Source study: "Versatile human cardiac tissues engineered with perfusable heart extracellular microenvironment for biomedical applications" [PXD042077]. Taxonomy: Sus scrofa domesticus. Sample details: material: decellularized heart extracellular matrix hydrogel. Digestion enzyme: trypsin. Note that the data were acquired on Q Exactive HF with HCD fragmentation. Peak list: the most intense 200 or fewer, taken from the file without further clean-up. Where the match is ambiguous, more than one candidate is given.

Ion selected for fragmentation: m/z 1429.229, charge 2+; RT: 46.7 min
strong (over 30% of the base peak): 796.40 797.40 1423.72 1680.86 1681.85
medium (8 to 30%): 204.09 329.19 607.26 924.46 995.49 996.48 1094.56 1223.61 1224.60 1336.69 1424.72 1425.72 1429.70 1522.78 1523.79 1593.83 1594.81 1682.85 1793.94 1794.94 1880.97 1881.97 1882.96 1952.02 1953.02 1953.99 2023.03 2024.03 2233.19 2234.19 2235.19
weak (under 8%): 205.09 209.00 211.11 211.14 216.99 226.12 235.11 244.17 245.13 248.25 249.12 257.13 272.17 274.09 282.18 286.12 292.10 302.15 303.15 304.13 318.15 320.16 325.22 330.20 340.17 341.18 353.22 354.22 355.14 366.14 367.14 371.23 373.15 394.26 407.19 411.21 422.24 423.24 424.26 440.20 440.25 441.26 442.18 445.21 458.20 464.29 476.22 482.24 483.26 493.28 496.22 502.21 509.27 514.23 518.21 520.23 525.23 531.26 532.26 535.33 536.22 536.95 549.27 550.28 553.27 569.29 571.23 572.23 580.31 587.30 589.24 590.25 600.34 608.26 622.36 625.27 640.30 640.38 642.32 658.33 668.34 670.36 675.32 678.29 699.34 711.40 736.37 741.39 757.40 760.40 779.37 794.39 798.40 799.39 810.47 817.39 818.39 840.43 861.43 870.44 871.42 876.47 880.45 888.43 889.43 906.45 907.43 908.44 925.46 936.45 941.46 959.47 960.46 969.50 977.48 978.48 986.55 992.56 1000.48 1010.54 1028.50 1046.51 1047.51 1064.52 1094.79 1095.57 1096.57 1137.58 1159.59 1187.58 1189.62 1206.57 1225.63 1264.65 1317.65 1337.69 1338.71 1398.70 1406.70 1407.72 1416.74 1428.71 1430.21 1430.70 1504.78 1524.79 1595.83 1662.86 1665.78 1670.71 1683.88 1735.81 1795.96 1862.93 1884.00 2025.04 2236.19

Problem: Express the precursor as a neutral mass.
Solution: Neutral mass: 2856.443 Da; formula: (m/z − 1.00728) × 2.

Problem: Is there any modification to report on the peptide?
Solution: Negative.

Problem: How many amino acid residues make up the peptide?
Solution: Residues: 29.

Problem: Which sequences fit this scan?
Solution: ATFSSMPLAASISAVSLEVAQPGPSEGPR
Confidence: secure

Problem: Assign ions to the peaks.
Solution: 796.40 y8, 1423.72 y14, 1680.86 y17, 797.40 y8 iso1, 1681.85 y17 iso1, 1424.72 y14 iso1, 2234.19 y23 iso1, 1880.97 y19, 995.49 y10, 2233.19 y23, 1881.97 y19 iso1, 1953.02 y20 iso1, 1522.78 y15, 1952.02 y20, 1223.61 y12, 2235.19 y23 iso2, 1094.56 y11, 1523.79 y15 iso1, 924.46 y9, 1593.83 y16, 329.19 y3, 1336.69 y13, 1425.72 y14 iso2, 1682.85 y17 iso2, 2023.03 y21, 1793.94 y18, 1794.94 y18 iso1, 2024.03 y21 iso1, 607.26 b6-H2O, 353.22 int. PLAA, 1095.57 y11 iso1, 907.43 y9-NH3, 779.37 y8-NH3, 906.45 b9, 798.40 y8 iso2, 925.46 y9 iso1, 440.25 int. PLAAS, 476.22 b5-H2O, 282.18 int. PLA, 642.32 y6, 1337.69 y13 iso1, 2025.04 y21 iso2, 977.48 b10, 888.43 b9-H2O, 959.47 b10-H2O, 699.34 y7, 1524.79 y15 iso2, 302.15 b3-H2O, 211.14 int. PL, 1046.51 b11-H2O, 1795.96 y18 iso2, 1504.78 y15-H2O, 1159.59 b12-H2O, 625.27 b6, 608.26 b6-H2O iso1, 1662.86 y17-H2O, 1317.65 b14-H2O, 889.43 b9-H2O iso1, 978.48 b10 iso1, 1406.70 y14-NH3, 1047.51 b11-H2O iso1, 525.23 int. PGPSEG, 908.44 y9-NH3 iso1, 2236.19 y23 iso3, 1096.57 y11 iso2, 1206.57 y12-NH3, 330.20 y3 iso1, 1064.52 b11, 817.39 b8-H2O, 235.11 int. FS, 320.16 b3, 272.17 y2, 371.23 int. ISAV, 354.22 int. PLAA iso1, 441.26 int. PLAAS iso1, 407.19 b4, 226.12 int. QP, 249.12 int. TF

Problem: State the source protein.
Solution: Basement membrane-specific heparan sulfate proteoglycan core protein (A0A481BCW8), residues 1499 to 1527 (not unique: other genes encoding it, 14).